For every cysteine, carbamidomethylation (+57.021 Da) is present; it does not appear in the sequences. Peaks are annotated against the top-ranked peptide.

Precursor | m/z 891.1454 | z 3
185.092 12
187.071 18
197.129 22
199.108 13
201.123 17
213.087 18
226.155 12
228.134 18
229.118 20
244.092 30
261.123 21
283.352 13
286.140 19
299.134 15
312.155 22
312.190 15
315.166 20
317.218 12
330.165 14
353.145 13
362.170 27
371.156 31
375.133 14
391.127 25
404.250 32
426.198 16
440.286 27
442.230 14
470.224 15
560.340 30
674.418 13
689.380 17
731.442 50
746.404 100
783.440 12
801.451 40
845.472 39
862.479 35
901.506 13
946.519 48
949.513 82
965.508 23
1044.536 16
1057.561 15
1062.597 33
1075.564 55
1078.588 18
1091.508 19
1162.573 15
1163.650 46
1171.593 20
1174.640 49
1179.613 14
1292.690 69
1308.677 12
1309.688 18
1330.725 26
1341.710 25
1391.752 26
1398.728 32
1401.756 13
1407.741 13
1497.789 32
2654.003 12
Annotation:
226.16  b(2)
228.13  int VAG
244.09  int GEG
286.14  int DVA
312.16  int VET-H2O
312.19  int PTL
315.17  int GVSA
317.22  y(3)
330.17  int VET
362.17  int PYT
371.16  int PGTD
404.25  y(4)
440.29  b(4)
470.22  int PGTDV
560.34  y(6)
689.38  y(7)
746.40  y(8)
783.44  b(7)-H2O
801.45  b(7)
845.47  y(9)
946.52  y(10)
1057.56  y(11)-H2O
1075.56  y(11)
1171.59  b(11)
1174.64  y(12)
1330.73  y(14)
1341.71  b(13)
1398.73  b(14)
1401.76  y(15)
1497.79  b(15)
Leading candidate: KPTLPYTPGTDVAGVVETVGEGVSAVK [99%]
Elemental formula: C119H195N29O40
Neutral mass: 2670.414 Da

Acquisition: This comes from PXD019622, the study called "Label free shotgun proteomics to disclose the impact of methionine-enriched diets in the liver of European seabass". Sampled organism(s): Dicentrarchus labrax. Recorded for this sample: material: liver; time: 85 days of feeding. The sample was digested using trypsin. What were the spectra measured on? Q Exactive.